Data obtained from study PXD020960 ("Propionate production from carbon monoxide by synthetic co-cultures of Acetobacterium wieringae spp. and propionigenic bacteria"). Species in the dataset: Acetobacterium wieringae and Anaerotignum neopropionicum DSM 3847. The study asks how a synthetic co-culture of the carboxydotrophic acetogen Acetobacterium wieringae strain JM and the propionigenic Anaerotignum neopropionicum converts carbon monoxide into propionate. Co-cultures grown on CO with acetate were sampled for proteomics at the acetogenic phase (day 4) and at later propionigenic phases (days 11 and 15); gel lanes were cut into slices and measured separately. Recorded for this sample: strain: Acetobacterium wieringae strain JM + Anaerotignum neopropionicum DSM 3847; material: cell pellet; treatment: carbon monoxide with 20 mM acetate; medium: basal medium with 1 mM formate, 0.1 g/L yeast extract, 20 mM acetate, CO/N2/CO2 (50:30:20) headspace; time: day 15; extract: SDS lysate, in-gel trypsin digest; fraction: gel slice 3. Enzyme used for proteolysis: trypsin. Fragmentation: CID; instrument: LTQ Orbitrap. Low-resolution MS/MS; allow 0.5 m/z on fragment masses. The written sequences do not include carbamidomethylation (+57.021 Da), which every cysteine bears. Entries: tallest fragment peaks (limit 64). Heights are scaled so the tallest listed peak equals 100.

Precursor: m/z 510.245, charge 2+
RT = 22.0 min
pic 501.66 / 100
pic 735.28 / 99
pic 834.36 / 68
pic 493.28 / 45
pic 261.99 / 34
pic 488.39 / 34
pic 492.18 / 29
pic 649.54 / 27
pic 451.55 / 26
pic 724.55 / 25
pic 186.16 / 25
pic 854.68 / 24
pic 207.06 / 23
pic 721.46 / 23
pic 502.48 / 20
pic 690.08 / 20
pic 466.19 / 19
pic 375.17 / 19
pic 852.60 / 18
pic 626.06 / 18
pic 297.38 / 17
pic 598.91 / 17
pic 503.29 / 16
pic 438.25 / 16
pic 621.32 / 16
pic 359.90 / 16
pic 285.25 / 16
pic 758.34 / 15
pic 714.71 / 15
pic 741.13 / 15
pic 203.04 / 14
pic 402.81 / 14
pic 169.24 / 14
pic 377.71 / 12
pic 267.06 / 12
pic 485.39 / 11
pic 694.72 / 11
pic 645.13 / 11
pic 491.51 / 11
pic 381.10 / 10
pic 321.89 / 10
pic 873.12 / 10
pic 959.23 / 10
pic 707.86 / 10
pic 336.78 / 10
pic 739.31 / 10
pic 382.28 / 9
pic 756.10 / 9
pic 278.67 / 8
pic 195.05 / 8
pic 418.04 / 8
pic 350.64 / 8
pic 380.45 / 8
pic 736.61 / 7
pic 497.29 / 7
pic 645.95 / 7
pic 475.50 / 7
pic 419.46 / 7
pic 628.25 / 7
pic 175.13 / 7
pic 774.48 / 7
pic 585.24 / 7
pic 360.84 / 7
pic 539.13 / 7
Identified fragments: 261.99 is y2, 375.17 is y3, 621.32 is y5, 735.28 is y6, 834.36 is y7, 186.16 is b2, 285.25 is b3, 645.13 is b6, 758.34 is b7, 267.06 is b3-H2O, 381.10 is b4-H2O, 497.29 is b5-NH3, 628.25 is b6-NH3, 501.66 is precursor-H2O(2+)
Likeliest peptide: ANVNDMLDK
Confidence in the match: confident, 99%
Modified residues: none | Monoisotopic mass: 1018.4753 Da | Bond coverage: 5 of 8 | Source protein: Phage shock protein A (pspA_2, A0A1F2PGN6) | Species: Acetobacterium wieringae